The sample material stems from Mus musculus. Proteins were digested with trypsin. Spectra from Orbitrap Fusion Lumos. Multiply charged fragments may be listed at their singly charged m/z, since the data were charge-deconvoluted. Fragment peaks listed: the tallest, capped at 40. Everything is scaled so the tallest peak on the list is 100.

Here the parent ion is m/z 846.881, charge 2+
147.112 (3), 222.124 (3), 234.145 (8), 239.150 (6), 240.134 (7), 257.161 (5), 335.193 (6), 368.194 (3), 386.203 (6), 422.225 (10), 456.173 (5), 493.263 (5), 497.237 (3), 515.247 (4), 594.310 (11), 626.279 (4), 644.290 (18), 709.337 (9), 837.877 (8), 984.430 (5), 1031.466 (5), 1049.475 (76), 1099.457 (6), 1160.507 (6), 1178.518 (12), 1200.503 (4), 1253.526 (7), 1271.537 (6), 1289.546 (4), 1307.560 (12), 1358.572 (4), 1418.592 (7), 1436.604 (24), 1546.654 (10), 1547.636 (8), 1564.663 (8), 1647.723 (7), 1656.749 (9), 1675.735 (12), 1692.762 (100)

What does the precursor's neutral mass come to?
1691.747 Da, the result of (m/z minus 1.00728) times 2.

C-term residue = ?
K (lysine).

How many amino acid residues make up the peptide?
The peptide is 15 residues long.

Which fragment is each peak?
147.11 y1
234.15 y2
239.15 b2-H2O
240.13 b2-NH3
257.16 b2
335.19 y3
368.19 b3-H2O
386.20 b3
422.23 y4
456.17 int(PQDD)
493.26 y5
497.24 b4-H2O
515.25 b4
594.31 y6
626.28 b5-H2O
644.29 b5
709.34 y7
837.88 precursor-H2O++
984.43 b8
1031.47 y10-H2O
1049.48 y10
1099.46 b9
1160.51 y11-H2O
1178.52 y11
1200.50 b10
1253.53 b11-H2O
1271.54 b11
1289.55 y12-H2O
1307.56 y12
1358.57 b12
1418.59 y13-H2O
1436.60 y13
1546.65 b14
1547.64 y14-NH3
1564.66 y14
1692.76 precursor

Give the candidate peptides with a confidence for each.
KQEEEPQDDTASTSK
Certainty: near certain, 99%

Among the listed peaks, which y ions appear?
y1, y2, y3, y4, y5, y6, y7, y10, y11, y12, y13 and y14.

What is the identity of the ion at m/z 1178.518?
m/z 1178.518 = y11; the last 11 residues (EPQDDTASTSK), charge 1+.